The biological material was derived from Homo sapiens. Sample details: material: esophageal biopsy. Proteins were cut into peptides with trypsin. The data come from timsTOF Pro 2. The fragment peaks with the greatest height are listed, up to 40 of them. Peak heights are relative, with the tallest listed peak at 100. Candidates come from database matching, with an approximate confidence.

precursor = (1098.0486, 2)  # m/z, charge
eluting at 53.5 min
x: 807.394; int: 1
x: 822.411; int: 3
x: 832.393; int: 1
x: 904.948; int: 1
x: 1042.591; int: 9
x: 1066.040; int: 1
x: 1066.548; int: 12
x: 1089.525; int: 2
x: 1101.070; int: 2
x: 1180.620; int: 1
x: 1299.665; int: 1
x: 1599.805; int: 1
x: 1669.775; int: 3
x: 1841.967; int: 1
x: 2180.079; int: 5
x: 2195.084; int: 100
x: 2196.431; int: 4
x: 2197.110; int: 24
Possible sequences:
* VVIVDPETNKEM[Oxidation]SVQEAYK - 0.60
Ions assigned:
1669.775 → y14
807.394 → y7-NH3
1089.525 → precursor-NH3²⁺
2195.084 → precursor